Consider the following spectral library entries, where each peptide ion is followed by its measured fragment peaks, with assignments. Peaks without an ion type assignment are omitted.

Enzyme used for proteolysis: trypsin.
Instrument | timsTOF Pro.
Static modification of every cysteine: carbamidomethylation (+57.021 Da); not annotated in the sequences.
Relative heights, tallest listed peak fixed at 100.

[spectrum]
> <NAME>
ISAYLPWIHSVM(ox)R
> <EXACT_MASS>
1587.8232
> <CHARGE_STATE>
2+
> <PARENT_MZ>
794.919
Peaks
(254.148) 5 [b3-H2O]
(272.159) 4 [b3]
(284.138) 3 [int(PW)]
(322.136) 7 [int(SAY)]
(348.191) 2 [int(AYL)]
(397.223) 2 [int(LPW)]
(407.227) 16 [a4]
(417.212) 5 [b4-H2O]
(421.223) 1 [y3]
(435.223) 20 [b4]
(444.252) 2 [y4-CH4SO]
(472.740) 2 [y7++]
(508.254) 5 [y4]
(510.306) 2 [int(LPWI)]
(520.310) 5 [a5]
(530.293) 1 [b5-H2O]
(534.279) 1 [int(PWIH)]
(548.306) 6 [b5]
(581.313) 6 [y5-CH4SO]
(645.310) 16 [y5]
(694.398) 5 [y6-CH4SO]
(694.859) 4 [y11++]
(738.374) 4 [y12++]
(758.396) 10 [y6]
(831.445) 2 [b7]
(880.481) 4 [y7-CH4SO]
(944.477) 5 [y7]
(977.529) 55 [y8-CH4SO]
(1024.495) 5 [y8-NH3]
(1041.527) 100 [y8]
(1081.588) 1 [b9]
(1090.613) 3 [y9-CH4SO]
(1154.611) 17 [y9]
(1253.678) 1 [y10-CH4SO]
(1254.676) 2 [y10-CH4SO isotope]
(1317.676) 5 [y10]
(1588.826) 32 [parent]
Chance of being right: 99%

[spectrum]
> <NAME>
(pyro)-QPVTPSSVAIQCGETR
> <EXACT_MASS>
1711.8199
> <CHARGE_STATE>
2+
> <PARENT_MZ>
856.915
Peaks
(242.149) 1 [int(IQ)]
(276.166) 2 [y2]
(286.141) 1 [int(TPS)]
(308.157) 1 [b3]
(371.193) 4 [int(PSSV)]
(381.212) 2 [a4]
(391.196) 3 [b4-H2O]
(409.207) 25 [b4]
(442.228) 6 [int(PSSVA)]
(462.230) 8 [y4]
(488.244) 1 [b5-H2O]
(555.314) 2 [int(PSSVAI)]
(575.283) 6 [b6-H2O]
(593.292) 10 [b6]
(622.258) 14 [y5]
(662.315) 10 [b7-H2O]
(732.305) 5 [y6-H2O]
(750.316) 40 [y6]
(761.382) 11 [b8-H2O]
(779.391) 3 [b8]
(832.411) 2 [b9-H2O]
(850.431) 9 [b9]
(863.402) 17 [y7]
(934.438) 38 [y8]
(1016.477) 1 [y9-NH3]
(1033.504) 14 [y9]
(1120.535) 8 [y10]
(1207.568) 3 [y11]
(1208.568) 3 [y11 isotope]
(1251.606) 1 [b12]
(1286.609) 9 [y12-H2O]
(1304.622) 100 [y12]
(1405.670) 23 [y13]
Chance of being right: 99%

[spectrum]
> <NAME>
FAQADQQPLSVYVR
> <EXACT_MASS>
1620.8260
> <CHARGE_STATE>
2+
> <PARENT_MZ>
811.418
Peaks
(347.166) 8 [b3]
(437.251) 18 [y3]
(533.233) 25 [b5]
(536.324) 8 [y4]
(623.348) 6 [y5]
(643.286) 4 [b6-H2O]
(644.268) 7 [b6-NH3]
(693.361) 11 [y12-H2O++]
(728.867) 6 [y13-H2O++]
(737.887) 4 [y13++]
(772.325) 6 [b7-NH3]
(789.357) 15 [b7]
(833.484) 100 [y7]
(961.546) 33 [y8]
(1086.526) 5 [b10]
(1089.591) 4 [y9]
(1275.668) 18 [y11]
(1403.713) 18 [y12]
Chance of being right: 99%

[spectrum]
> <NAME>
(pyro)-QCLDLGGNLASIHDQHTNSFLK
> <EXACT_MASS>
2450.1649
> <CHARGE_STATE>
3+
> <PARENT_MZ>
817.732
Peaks
(272.068) 6 [b2]
(357.157) 4 [a3]
(385.153) 9 [b3]
(472.183) 2 [a4]
(500.180) 38 [b4]
(585.268) 2 [a5]
(608.338) 1 [y5]
(613.263) 5 [b5]
(670.347) 3 [y11++]
(709.387) 2 [y6]
(713.855) 6 [y12++]
(714.360) 6 [y12++ isotope]
(727.308) 1 [b7]
(749.379) 9 [y13++]
(841.343) 2 [b8]
(967.994) 2 [y18-NH3++]
(1226.595) 11 [y10]
(1479.731) 2 [y13-H2O]
(1497.745) 11 [y13]
(1724.860) 8 [y15]
(1763.870) 3 [y16-H2O]
(1781.889) 21 [y16]
(1820.898) 8 [y17-H2O]
(1838.911) 100 [y17]
(1951.992) 22 [y18]
(2049.008) 5 [y19-H2O]
(2067.020) 31 [y19]
(2162.115) 2 [y20-H2O]
(2180.099) 13 [y20]
(2305.065) 2 [b21]
Chance of being right: 99%

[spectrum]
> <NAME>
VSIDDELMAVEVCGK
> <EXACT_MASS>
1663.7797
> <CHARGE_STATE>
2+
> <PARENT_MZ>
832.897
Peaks
(344.144) 5 [int(IDD)]
(360.104) 8 [int(DDE)]
(364.163) 21 [y3]
(415.219) 6 [b4]
(463.233) 24 [y4]
(473.186) 18 [int(IDDE)]
(512.234) 9 [b5-H2O]
(530.243) 14 [b5]
(574.267) 3 [y5-H2O]
(592.272) 58 [y5]
(631.291) 5 [a6]
(641.275) 16 [b6-H2O]
(659.285) 17 [b6]
(691.342) 54 [y6]
(744.367) 7 [y7-H2O]
(754.358) 14 [b7-H2O]
(762.378) 100 [y7]
(772.367) 16 [b7]
(893.418) 83 [y8]
(903.414) 4 [b8]
(974.446) 10 [b9]
(1006.503) 55 [y9]
(1055.502) 4 [b10-H2O]
(1073.517) 5 [b10]
(1135.542) 18 [y10]
(1202.551) 3 [b11]
(1250.570) 23 [y11]
(1347.574) 4 [y12-H2O]
(1365.601) 11 [y12]
(1478.679) 14 [y13]
(1664.786) 11 [parent]
Chance of being right: 99%